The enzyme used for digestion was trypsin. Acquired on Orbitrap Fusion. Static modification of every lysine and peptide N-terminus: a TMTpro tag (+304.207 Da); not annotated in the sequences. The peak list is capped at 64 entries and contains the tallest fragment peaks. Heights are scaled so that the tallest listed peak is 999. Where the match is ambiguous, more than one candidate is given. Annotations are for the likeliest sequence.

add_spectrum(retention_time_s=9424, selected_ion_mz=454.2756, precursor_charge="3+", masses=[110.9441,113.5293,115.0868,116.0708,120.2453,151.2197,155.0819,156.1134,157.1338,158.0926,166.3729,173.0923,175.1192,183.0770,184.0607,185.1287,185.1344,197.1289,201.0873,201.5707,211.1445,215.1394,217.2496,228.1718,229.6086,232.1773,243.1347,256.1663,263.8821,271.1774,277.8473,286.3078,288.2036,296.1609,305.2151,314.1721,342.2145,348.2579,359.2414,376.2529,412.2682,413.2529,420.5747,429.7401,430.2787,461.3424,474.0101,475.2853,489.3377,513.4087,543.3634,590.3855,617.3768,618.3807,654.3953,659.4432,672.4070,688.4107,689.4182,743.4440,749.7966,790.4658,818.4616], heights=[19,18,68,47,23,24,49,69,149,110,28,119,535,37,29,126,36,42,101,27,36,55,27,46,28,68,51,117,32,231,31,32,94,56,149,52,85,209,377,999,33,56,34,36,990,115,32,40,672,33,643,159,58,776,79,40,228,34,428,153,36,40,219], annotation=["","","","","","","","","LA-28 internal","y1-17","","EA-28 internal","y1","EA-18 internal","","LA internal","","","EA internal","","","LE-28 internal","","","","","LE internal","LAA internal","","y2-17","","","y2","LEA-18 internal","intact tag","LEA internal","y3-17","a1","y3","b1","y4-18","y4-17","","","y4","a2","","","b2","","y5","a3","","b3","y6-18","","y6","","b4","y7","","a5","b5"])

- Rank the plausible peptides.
  ALEAELAALR
Estimated confidence: almost certain, 99%